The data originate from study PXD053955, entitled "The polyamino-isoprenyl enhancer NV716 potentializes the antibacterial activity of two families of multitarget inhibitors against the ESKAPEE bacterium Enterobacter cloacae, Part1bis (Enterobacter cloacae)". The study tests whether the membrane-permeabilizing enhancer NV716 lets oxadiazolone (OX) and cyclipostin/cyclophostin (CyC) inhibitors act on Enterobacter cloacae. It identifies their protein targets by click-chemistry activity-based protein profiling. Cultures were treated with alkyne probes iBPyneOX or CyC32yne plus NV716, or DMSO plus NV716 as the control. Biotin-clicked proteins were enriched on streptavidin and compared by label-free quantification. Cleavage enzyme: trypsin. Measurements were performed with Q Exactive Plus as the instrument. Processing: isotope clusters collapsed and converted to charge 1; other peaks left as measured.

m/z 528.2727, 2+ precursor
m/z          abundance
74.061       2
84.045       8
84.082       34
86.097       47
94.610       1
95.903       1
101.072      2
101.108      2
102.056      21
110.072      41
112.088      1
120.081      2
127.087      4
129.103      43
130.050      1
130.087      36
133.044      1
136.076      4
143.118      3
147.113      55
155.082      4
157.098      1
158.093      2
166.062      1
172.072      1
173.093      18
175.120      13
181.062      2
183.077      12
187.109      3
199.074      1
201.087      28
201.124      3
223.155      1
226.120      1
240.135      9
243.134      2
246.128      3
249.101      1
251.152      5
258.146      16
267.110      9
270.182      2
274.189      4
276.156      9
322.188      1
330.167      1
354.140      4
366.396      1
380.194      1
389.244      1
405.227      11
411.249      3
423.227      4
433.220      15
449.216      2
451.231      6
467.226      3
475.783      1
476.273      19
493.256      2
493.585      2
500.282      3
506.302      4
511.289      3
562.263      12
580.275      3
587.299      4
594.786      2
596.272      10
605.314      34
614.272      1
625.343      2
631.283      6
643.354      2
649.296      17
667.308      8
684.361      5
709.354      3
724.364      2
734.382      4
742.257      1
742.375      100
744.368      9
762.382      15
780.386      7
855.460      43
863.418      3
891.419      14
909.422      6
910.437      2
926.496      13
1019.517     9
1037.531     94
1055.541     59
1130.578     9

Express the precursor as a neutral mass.
By the relation M = (m/z − 1.00728) × 2, M is 1054.531 Da.

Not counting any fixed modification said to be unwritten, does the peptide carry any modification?
None to report.

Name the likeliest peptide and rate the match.
EALHESLEK (confidence 99%)

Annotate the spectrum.
y6 = 742.375 | parent = 1055.541 | y1 = 147.113 | imm L/I = 86.097 | y7 = 855.460 | y1-H2O = 129.103 | imm H = 110.072 | y1-NH3 = 130.087 | y5 = 605.314 | imm K-NH3 = 84.082 | b2 = 201.087 | a1 = 102.056 | y4 = 476.273 | a2 = 173.093 | b6-H2O = 649.296 | y2-H2O = 258.146 | b4-H2O = 433.220 | b7-H2O = 762.382 | b8-H2O = 891.419 | y8 = 926.496 | b5-H2O = 562.263 | b2-H2O = 183.077 | y2 = 276.156 | int HE = 267.110 | imm E-H2O = 84.045 | b6 = 667.308 | b7 = 780.386 | b4 = 451.231 | int LH = 251.152 | y5-H2O = 587.299 | int HES = 354.140 | b5 = 580.275 | int SL = 201.124 | int LHES = 467.226 | imm K = 101.108 | int LE = 243.134 | y6-H2O = 724.364 | y3 = 389.244 | int ESL = 330.167 | int LHE = 380.194 | b4^2+ = 226.120 | int LH-CO = 223.155 | int HE-H2O = 249.101 | int ALH = 322.188

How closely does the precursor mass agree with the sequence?
The calculated m/z is 528.2720, so the error is +1.3 ppm.

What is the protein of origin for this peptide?
2,5-didehydrogluconate reductase DkgA (dkgA, A0A7H8UD22), residues 87 to 95.

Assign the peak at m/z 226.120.
The peak at m/z 226.120 belongs to b4^2+, i.e. the first 4 residues (EALH), charge 2+.

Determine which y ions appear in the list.
y1, y2, y3, y4, y5, y6, y7 and y8.